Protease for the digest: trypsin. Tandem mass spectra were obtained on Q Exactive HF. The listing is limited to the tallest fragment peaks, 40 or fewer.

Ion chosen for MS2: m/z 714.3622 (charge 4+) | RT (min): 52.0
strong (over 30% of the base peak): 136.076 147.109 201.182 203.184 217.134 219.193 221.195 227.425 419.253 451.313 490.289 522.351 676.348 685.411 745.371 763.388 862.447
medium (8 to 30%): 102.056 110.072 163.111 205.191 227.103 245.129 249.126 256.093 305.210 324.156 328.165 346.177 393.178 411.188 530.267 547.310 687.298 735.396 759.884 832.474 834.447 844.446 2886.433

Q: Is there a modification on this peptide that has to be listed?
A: Yes, the peptide has an iTRAQ 8-plex tag on the N-terminus and an iTRAQ 8-plex tag on K20.

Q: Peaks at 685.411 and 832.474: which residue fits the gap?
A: For a gap of 147.063, the match is phenylalanine (F), with residue mass 147.068.

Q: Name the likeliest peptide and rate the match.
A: (+304.21)-NAGESVPFTEPPESFEFYAK(+304.21)
Estimated confidence: 99%

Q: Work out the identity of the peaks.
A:
  451.313 y1+
  522.351 y2+
  685.411 y3+
  832.474 y4+
  759.884 y10++
  419.253 b1+
  490.289 b2+
  547.310 b3+
  676.348 b4+
  763.388 b5+
  862.447 b6+
  745.371 b5-H2O+
  844.446 b6-H2O+
  136.076 immonium Y
  305.210 cleaved tag

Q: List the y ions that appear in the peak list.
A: y1, y2, y3, y4 and y10.